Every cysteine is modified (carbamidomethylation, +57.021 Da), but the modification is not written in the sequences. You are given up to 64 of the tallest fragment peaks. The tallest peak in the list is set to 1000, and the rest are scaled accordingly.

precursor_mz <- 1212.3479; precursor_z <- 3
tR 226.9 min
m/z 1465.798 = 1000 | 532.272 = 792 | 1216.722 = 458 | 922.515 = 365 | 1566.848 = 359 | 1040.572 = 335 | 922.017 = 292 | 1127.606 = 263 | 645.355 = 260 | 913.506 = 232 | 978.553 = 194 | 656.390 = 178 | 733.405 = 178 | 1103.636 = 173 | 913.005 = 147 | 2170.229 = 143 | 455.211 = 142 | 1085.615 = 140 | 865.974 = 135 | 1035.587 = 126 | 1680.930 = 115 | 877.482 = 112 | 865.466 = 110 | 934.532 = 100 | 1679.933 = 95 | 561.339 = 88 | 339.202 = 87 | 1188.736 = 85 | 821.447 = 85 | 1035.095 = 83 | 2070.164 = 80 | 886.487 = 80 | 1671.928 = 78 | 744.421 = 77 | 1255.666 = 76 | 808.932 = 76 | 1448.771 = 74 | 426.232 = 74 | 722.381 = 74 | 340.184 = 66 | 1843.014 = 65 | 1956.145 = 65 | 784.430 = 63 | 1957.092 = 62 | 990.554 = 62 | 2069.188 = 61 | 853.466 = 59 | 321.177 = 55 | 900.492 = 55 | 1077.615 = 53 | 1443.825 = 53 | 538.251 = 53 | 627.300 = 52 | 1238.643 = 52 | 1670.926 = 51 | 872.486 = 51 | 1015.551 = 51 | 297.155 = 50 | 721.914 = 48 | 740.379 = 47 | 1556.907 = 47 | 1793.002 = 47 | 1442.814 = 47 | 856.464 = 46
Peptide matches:
  LLLCRPPPGVLPEIDTALLTPLQSPAQVLPNSSK 0.99
Molecular formula: C164H276N42O48S | Theoretical neutral mass: 3634.0168 Da | Precursor mass error: +1.4 ppm | Explained intensity: 83% | Bond coverage: 18 of 33 | Protein: Tyrosine-protein phosphatase non-receptor type 13 (PTPN13, Q12923) | Position in protein: 1583-1616 | Species: Homo sapiens
Ions assigned:
m/z 1465.798 = 1000 <y14> | 532.272 = 792 <y5> | 1216.722 = 458 <b11> | 922.515 = 365 <b17^2+i> | 1566.848 = 359 <y15> | 1040.572 = 335 <y10> | 922.017 = 292 <b17^2> | 1127.606 = 263 <y11> | 645.355 = 260 <y6> | 913.506 = 232 <b17-NH3^2> | 978.553 = 194 <b18^2> | 656.390 = 178 <b5> | 733.405 = 178 <y14^2> | 1103.636 = 173 <b10> | 913.005 = 147 <b17-H2O^2> | 2170.229 = 143 <b20> | 455.211 = 142 <PEID internal> | 1085.615 = 140 <b20^2> | 865.974 = 135 <unassigned> | 1035.587 = 126 <unassigned> | 1680.930 = 115 <y16+i> | 877.482 = 112 <b16-H2O^2> | 865.466 = 110 <unassigned> | 934.532 = 100 <unassigned> | 1679.933 = 95 <y16> | 561.339 = 88 <PPPGVL internal> | 339.202 = 87 <PLQ internal> | 1188.736 = 85 <unassigned> | 821.447 = 85 <unassigned> | 1035.095 = 83 <b19^2> | 2070.164 = 80 <unassigned> | 886.487 = 80 <b16^2> | 1671.928 = 78 <b15+i> | 744.421 = 77 <y7> | 1255.666 = 76 <y12> | 808.932 = 76 <unassigned> | 1448.771 = 74 <y14-NH3> | 426.232 = 74 <PLQS internal> | 722.381 = 74 <unassigned> | 340.184 = 66 <LPE internal> | 1843.014 = 65 <b17> | 1956.145 = 65 <unassigned> | 784.430 = 63 <unassigned> | 1957.092 = 62 <unassigned> | 990.554 = 62 <unassigned> | 2069.188 = 61 <b19> | 853.466 = 59 <unassigned> | 321.177 = 55 <y3> | 900.492 = 55 <unassigned> | 1077.615 = 53 <unassigned> | 1443.825 = 53 <b13+i> | 538.251 = 53 <unassigned> | 627.300 = 52 <PEIDTA internal> | 1238.643 = 52 <y12-NH3> | 1670.926 = 51 <b15> | 872.486 = 51 <y8> | 1015.551 = 51 <unassigned> | 297.155 = 50 <PAQ internal> | 721.914 = 48 <b13^2> | 740.379 = 47 <unassigned> | 1556.907 = 47 <unassigned> | 1793.002 = 47 <y17> | 1442.814 = 47 <b13> | 856.464 = 46 <unassigned>

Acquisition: Sample from Homo sapiens. Experimental condition: strain: LoVo. Fragment ions were generated by HCD.